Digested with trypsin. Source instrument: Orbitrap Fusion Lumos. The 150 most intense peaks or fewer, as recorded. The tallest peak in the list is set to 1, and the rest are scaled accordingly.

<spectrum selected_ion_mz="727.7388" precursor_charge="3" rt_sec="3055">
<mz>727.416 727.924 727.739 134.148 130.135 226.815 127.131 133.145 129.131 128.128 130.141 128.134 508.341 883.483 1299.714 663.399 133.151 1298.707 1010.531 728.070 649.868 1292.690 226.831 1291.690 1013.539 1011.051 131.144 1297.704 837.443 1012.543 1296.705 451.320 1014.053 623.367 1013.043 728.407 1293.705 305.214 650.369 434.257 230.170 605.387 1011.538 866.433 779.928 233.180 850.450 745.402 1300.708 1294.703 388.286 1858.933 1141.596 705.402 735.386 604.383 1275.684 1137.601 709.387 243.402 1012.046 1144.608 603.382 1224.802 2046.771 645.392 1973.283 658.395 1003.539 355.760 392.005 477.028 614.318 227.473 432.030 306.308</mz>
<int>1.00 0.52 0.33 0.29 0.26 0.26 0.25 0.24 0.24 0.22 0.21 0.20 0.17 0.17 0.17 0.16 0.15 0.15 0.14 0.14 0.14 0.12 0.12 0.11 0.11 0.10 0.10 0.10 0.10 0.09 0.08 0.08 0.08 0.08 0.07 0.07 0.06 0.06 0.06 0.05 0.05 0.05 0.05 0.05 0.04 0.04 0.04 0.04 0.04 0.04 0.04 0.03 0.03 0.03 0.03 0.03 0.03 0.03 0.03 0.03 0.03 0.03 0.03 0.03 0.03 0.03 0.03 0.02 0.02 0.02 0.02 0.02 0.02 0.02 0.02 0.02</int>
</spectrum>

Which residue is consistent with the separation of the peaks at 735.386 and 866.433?
The gap amounts to 131.047; the matching residue is methionine (M) at residue mass 131.040.

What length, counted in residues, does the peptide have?
Number of residues: 11.

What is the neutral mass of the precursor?
2180.195 Da [(m/z − 1.00728) × 3].

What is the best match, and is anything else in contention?
(tmtpro)-ETEAMK(tmtpro)PYN(deam)GK(tmtpro)
Certainty: 99%
Alternative assignments: none

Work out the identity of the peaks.
727.74 (precursor+++), 134.15 (tag reporter), 130.14 (tag reporter), 127.13 (tag reporter), 133.15 (tag reporter), 129.13 (tag reporter), 128.13 (tag reporter), 130.14 (tag reporter), 128.13 (tag reporter), 508.34 (y2), 883.48 (y5), 133.15 (tag reporter), 728.07 (precursor+++ isotope), 649.87 (b6++), 131.14 (tag reporter), 837.44 (b9++), 451.32 (y1), 623.37 (y3), 728.41 (precursor+++ 2nd isotope), 305.21 (intact tag), 650.37 (b6++ isotope), 434.26 (b1), 866.43 (b5), 779.93 (b8++), 735.39 (b4), 658.40 (y6++)

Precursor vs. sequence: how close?
By calculation the m/z is 727.7396, which means an error of -1.1 ppm.

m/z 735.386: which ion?
The ion b4 gives the peak at m/z 735.386; it corresponds to the first 4 residues (ETEA), charge 1+.

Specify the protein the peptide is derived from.
Uncharacterized protein (Bd0120, Q6MRG5), residues 36 to 46.

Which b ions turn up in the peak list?
b1, b4, b5, b6, b8 and b9.